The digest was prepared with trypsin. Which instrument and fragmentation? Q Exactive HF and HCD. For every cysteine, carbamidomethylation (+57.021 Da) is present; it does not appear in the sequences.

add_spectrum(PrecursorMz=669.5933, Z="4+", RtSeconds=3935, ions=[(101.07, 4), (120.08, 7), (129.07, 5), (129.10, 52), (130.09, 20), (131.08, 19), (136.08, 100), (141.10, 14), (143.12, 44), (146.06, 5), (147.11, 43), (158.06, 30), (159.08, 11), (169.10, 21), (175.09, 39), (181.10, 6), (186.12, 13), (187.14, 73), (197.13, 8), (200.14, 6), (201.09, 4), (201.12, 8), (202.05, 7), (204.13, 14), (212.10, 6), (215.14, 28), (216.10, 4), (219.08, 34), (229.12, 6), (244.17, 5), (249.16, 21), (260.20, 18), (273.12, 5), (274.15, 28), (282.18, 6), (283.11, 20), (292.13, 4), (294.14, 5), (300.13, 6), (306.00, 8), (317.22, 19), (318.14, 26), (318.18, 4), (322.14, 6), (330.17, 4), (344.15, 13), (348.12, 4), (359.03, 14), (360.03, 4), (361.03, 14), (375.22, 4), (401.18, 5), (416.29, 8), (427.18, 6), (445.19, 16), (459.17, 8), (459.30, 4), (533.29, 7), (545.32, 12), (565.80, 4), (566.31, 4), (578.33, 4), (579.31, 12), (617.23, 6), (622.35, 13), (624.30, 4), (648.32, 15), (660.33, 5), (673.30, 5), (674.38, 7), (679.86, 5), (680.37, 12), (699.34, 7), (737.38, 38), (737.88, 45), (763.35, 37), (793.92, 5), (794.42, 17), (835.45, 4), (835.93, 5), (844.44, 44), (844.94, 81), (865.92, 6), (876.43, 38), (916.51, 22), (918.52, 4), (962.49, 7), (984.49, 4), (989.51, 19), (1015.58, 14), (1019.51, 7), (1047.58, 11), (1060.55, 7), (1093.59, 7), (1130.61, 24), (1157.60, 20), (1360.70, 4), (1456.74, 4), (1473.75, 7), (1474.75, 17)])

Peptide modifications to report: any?
No, none.

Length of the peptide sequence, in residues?
Residue count: 28.

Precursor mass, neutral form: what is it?
Neutral mass = 4 × (m/z − 1.00728) = 2674.344 Da.

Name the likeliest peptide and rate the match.
- SAYSSGKPAIGVGAGNTPAIIDDSADIK | confident

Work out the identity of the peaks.
y1 +K = 147.11 | y2 +I = 260.20 | y3 +D = 375.22 | y5 +SA = 533.29 | y6 +D = 648.32 | y7 +D = 763.35 | y8 +I = 876.43 | y9 +I = 989.51 | y10 +A = 1060.55 | y11 +P = 1157.60 | y11(2+) = 579.31 | b2 +SA = 159.08 | b3 +Y = 322.14 | b10 = 962.49 | b11 +G = 1019.51 | y1-18 = 129.10 | y1-17 = 130.09 | a2 = 131.08 | a3 = 294.14 | internal GNT = 273.12 | internal PAI = 282.18 | internal IDD = 344.15 | immonium Y = 136.08

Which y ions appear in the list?
y1, y2, y3, y5, y6, y7, y8, y9, y10 and y11.